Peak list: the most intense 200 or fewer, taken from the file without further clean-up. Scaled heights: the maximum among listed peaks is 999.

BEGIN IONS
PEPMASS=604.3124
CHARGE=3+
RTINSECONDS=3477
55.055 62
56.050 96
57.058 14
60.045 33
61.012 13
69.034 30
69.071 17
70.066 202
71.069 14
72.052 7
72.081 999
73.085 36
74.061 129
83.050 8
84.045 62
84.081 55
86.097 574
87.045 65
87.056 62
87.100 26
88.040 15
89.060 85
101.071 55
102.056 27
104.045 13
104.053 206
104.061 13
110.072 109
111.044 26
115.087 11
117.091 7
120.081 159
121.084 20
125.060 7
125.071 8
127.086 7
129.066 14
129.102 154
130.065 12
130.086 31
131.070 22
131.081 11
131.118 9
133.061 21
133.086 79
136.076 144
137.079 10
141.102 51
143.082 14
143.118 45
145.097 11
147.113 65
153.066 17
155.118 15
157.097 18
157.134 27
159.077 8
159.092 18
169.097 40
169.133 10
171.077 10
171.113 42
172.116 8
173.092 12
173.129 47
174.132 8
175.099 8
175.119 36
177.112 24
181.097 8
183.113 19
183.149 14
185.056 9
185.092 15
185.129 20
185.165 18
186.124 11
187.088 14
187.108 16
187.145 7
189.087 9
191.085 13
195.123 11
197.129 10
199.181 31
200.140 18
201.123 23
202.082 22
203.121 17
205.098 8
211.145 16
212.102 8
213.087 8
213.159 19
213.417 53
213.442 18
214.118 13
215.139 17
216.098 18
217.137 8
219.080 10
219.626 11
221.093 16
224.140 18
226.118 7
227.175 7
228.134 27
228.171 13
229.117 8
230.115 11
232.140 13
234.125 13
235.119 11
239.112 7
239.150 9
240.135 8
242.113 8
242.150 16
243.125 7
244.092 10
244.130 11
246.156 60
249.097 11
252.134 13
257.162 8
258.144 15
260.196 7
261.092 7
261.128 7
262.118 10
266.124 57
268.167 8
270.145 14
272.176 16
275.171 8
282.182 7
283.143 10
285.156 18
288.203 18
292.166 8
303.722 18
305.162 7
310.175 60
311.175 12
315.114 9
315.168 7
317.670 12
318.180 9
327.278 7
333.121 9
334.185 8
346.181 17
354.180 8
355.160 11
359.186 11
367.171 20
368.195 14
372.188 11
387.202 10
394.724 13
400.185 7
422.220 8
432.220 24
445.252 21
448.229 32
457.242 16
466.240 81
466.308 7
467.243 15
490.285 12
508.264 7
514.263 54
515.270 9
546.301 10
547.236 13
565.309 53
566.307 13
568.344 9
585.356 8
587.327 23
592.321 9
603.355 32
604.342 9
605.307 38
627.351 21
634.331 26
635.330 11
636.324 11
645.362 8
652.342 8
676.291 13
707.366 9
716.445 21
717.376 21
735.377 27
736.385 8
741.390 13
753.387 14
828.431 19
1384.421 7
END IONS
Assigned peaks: 147.113 -> y_1 +K; 74.061 -> y_1^2; 310.175 -> y_2 +Y; 457.242 -> y_3 +F; 514.263 -> y_4 +G; 627.351 -> y_5 +I; 741.390 -> y_6 +N; 828.431 -> y_7 +S; 266.124 -> b_2 +HQ; 367.171 -> b_3 +T; 466.240 -> b_4 +V; 565.309 -> b_5 +V; 652.342 -> b_6 +S; 753.387 -> b_7 +T; 129.102 -> y_1-18; 130.086 -> y_1-17; 292.166 -> y_2-18; 249.097 -> b_2-17; 448.229 -> b_4-18; 634.331 -> b_6-18; 317.670 -> b_6-18^2; 735.377 -> b_7-18; 368.195 -> b_7-18^2; 143.118 -> internal-IG-28; 169.097 -> internal-VS-18; 171.077 -> internal-ST-18; 171.113 -> internal-IG; 173.129 -> internal-TV-28; 183.113 -> internal-TV-18; 187.108 -> internal-VS; 189.087 -> internal-ST; 191.085 -> internal-MS-28; 200.140 -> internal-NI-28; 201.123 -> internal-TV; 202.082 -> internal-SN; 205.098 -> internal-GF; 212.102 -> internal-QT-18; 219.080 -> internal-MS; 228.134 -> internal-NI; 230.115 -> internal-QT; 285.156 -> internal-NIG; 315.114 -> internal-MSN-18; 315.168 -> internal-SNI; 318.180 -> internal-IGF; 333.121 -> internal-MSN; 372.188 -> internal-SNIG; 432.220 -> internal-NIGF; 60.045 -> imm(S); 72.081 -> imm(V); 84.045 -> imm(Q-17); 84.081 -> imm(K-17); 86.097 -> imm(L/I); 87.056 -> imm(N); 101.071 -> imm(Q); 104.053 -> imm(M); 110.072 -> imm(H); 120.081 -> imm(F); 136.076 -> imm(Y); 73.085 -> imm(V) isotope; 87.100 -> imm(L/I) isotope; 121.084 -> imm(F) isotope; 137.079 -> imm(Y) isotope; 172.116 -> internal-IG isotope; 174.132 -> internal-TV-28 isotope; 467.243 -> b_4 isotope; 515.270 -> y_4 isotope; 635.330 -> b_6-18 isotope; 736.385 -> b_7-18 isotope
Peptide candidates:
- HQTVVSTVMSNIGFYK: 99%
Modifications: none | Molecular formula: C81H127N21O24S | Calculated mass: 1809.9084 Da | Mass error: +3.9 ppm | Matched intensity: 63% | Bonds covered: 13 of 15 | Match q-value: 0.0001 | Protein's organism: Fructobacillus tropaeoli

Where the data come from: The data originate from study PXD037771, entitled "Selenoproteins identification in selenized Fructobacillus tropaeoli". The biological material was derived from Fructobacillus tropaeoli. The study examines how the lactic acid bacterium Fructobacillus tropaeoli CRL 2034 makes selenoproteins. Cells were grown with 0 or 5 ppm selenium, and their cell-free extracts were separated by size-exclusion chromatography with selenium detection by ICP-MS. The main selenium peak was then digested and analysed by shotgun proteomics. Sample details: strain: CRL 2034; material: cell-free extract; medium: MRSf; time: 24 h growth; extract: size-exclusion chromatography selenium peak fraction, trypsin digest. Proteins were cut into peptides with trypsin. Peptides were fragmented with HCD and the spectra were recorded on Q Exactive HF.